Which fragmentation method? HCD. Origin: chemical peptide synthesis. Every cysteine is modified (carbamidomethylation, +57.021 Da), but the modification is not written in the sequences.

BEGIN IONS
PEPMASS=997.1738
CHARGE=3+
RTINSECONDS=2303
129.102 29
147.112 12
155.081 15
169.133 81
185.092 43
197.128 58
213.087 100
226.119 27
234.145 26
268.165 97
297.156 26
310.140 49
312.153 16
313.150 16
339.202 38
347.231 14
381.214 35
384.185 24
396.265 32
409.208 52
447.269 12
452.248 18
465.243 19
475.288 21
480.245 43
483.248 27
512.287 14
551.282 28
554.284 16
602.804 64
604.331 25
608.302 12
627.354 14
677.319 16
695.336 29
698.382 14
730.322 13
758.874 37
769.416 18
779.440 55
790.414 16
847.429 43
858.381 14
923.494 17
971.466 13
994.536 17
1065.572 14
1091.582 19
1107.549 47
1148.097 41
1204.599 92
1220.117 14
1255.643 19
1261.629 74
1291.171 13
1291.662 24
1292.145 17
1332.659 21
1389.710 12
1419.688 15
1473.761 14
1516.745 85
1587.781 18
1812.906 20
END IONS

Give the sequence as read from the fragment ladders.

The precursor at m/z 997.1738 with charge 3+ has a neutral mass of 2988.500 Da.

y-ion series, C-terminus onward, starting at 19.018 (water plus a proton):
y1 147.112: +128.094 = K
y2 234.145: +87.033 = S
y3 347.231: +113.086 = L/I
y4 475.288: +128.057 = Q
y5 604.331: +129.043 = E
y6 790.414: +186.083 = W
y7 847.429: +57.015 = G
y9 1107.549: +260.120 = tentatively L/I + M(+15.99), or P + Y, order unknown
y10 1204.599: +97.050 = P
y11 1261.629: +57.030 = G
y12 1332.659: +71.030 = A
y13 1419.688: +87.029 = S
y14 1516.745: +97.057 = P
y15 1587.781: +71.036 = A
y17 1812.906: +225.125 = tentatively P + Q, order unknown
MH+ - last y ion: 1176.60 = a gap that this step does not resolve

The b ions, taken from the N-terminus, build up from a proton (1.007):
b2 213.087: +212.080 = tentatively D + P, order unknown
b3 310.140: +97.053 = P
b4 409.208: +99.068 = V
b5 480.245: +71.037 = A
b6 551.282: +71.037 = A
b7 608.302: +57.020 = G
b8 695.336: +87.034 = S
b? 1473.761: +778.425 = a gap that this step does not resolve

Between the cleavages of b 695.336 and y 1812.906, by the precursor mass: 482.27 = a gap that this step does not resolve

What the steps support is [212.080 Da]PVAAGS[482.27 Da][225.125 Da]APSAGP[260.120 Da]GWEQLSK; they leave the rest open. L stands for leucine or isoleucine, which have the same mass.

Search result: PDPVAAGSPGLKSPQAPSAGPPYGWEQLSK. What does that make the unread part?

212.080 = PD (calculated 212.080)
482.27 = PGLKS (calculated 482.285)
225.125 = PQ (calculated 225.111)
260.120 = PY (calculated 260.116)
Total: 2988.498 Da calculated, 2988.500 Da from the precursor.

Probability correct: 0.99
Fragment assignments:
ion	m/z
y1-H2O	129.102
y1	147.112
int. PG	155.081
int. PV-CO	169.133
a2	185.092
int. PV	197.128
b2	213.087
int. PQ	226.119
y2	234.145
int. PVA	268.165
int. PQA	297.156
b3	310.140
int. DPV	312.153
int. SPQ	313.150
int. PVAA	339.202
y3	347.231
a4	381.214
int. SPQA	384.185
b4	409.208
a5	452.248
y4	475.288
b5	480.245
b6	551.282
y9^2+	554.284
y10^2+	602.804
y5	604.331
b7	608.302
b8-H2O	677.319
b8	695.336
int. PPYGWE	730.322
y14^2+	758.874
y6	790.414
y7	847.429
y9	1107.549
y22^2+	1148.097
y10	1204.599
y24^2+	1220.117
y25^2+	1255.643
y11	1261.629
y26^2+	1291.171
y26^2+ iso1	1291.662
y12	1332.659
y13	1419.688
b16	1473.761
y14	1516.745
y15	1587.781
y17	1812.906